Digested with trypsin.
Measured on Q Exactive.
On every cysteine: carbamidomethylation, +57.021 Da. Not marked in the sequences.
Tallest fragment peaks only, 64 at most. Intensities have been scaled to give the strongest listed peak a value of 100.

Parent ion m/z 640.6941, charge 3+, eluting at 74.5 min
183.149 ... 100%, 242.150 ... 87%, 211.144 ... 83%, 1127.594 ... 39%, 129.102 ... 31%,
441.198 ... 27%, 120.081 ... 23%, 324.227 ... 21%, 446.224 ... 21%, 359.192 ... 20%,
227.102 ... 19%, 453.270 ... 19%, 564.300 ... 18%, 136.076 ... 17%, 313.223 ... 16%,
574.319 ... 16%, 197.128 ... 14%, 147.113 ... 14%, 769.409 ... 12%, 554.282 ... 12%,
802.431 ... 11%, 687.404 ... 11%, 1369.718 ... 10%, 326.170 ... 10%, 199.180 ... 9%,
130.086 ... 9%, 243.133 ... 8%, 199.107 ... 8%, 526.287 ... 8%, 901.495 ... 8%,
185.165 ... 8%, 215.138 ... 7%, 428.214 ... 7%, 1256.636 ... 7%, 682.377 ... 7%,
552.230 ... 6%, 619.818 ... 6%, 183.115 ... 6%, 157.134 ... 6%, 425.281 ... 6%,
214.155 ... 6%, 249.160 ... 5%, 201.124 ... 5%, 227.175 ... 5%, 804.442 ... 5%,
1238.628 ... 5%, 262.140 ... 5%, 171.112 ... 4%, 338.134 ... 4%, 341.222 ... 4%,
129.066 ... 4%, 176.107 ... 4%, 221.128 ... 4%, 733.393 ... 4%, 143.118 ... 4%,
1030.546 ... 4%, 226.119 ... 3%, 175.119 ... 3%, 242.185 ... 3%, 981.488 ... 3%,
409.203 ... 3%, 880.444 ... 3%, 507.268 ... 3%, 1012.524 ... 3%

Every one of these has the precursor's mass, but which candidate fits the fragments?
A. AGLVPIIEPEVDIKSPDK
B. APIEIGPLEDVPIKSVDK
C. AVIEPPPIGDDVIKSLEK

Pick A, AGLVPIIEPEVDIKSPDK. Per candidate, the matched b and y ions number 16 for A, 2 for B and 2 for C.

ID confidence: 99%
Fragment matches:
147.113 → y1 +K
262.140 → y2 +D
359.192 → y3 +P
446.224 → y4 +S
574.319 → y5 +K
687.404 → y6 +I
802.431 → y7 +D
901.495 → y8 +V
1030.546 → y9 +E
1127.594 → y10 +P
564.300 → y10 2+
1256.636 → y11 +E
1369.718 → y12 +I
129.066 → b2 +AG
242.150 → b3 +L
341.222 → b4 +V
129.102 → y1-H2O
130.086 → y1-NH3
428.214 → y4-H2O
1012.524 → y9-H2O
1238.628 → y11-H2O
619.818 → y11-H2O 2+
733.393 → y13-NH3 2+
214.155 → a3
313.223 → a4
324.227 → int(PII)
326.170 → int(PEV)
441.198 → int(PEVD)
453.270 → int(PIIE)
554.282 → int(PEVDI)
682.377 → int(PEVDIK)